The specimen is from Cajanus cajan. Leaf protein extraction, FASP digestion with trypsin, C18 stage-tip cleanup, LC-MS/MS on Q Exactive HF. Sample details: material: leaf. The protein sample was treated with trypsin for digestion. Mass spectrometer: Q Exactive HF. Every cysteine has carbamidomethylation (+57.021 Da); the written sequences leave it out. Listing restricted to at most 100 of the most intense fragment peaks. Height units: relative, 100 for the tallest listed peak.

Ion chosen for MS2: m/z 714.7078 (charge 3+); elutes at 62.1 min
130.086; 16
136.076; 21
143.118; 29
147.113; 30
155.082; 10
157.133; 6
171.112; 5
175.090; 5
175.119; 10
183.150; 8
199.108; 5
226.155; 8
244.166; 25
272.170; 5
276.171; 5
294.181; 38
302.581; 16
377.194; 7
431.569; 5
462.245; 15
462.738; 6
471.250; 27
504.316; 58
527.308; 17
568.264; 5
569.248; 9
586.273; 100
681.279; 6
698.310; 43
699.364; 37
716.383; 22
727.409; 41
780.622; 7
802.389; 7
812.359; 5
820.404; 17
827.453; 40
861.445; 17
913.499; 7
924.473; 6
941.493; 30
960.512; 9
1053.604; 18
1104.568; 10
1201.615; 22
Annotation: 147.113 is y1+, 294.181 is y2+, 504.316 is y4+, 861.445 is y7+, 960.512 is y8+, 1104.568 is y10+, 1201.615 is y11+, 471.250 is b3+, 586.273 is b4+, 699.364 is b5+, 827.453 is b6+, 941.493 is b7+, 130.086 is y1-NH3+, 276.171 is y2-H2O+, 568.264 is b4-H2O+, 569.248 is b4-NH3+, 924.473 is b7-NH3+, 462.245 is b7-H2O++, 462.738 is b7-NH3++, 913.499 is a7+, 155.082 is internal PG
Sequence: RWQDIKNPGSVNQDPIFK, probability 0.99
Modifications: none | Calculated monoisotopic mass: 2141.1018 Da | Mass error: -0.1 ppm | Explained intensity: 60% | Bond coverage: 11 of 17 | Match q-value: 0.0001 | Taxon: Cajanus cajan | Observed mass: 2141.102 Da | Order not fixed by the main ion series: R1-Q3, G9-S10, N12-D14, P15-I16